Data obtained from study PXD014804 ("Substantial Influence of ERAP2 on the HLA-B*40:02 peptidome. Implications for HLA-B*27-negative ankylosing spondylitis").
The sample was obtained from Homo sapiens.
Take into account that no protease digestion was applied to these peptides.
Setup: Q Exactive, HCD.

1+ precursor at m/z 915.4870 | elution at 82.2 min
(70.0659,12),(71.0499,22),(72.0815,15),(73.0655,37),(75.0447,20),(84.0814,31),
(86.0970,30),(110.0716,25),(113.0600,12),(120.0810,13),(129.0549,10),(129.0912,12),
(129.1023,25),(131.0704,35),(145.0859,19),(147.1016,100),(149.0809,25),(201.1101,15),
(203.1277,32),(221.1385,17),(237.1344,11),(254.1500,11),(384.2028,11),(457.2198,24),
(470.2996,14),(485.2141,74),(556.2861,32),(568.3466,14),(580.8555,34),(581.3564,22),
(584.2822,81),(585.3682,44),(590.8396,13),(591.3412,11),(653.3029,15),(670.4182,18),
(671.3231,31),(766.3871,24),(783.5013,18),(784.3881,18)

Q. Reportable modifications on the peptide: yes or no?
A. No, there is none to report.

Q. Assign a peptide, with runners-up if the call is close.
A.
#1 AEFHVSLL [strong]

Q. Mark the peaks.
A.
568.3466  y5+
485.2141  b4+
584.2822  b5+
671.3231  b6+
784.3881  b7+
653.3029  b6-H2O+
766.3871  b7-H2O+
457.2198  a4+
556.2861  a5+
384.2028  internal FHV
72.0815  imm V
86.0970  imm L/I
110.0716  imm H
120.0810  imm F

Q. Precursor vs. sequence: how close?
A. Using the theoretical m/z of 915.4934, one obtains an error of -7.0 ppm.

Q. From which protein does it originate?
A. U3 small nucleolar RNA-associated protein 6 homolog (UTP6, Q9NYH9), residues 236 to 243.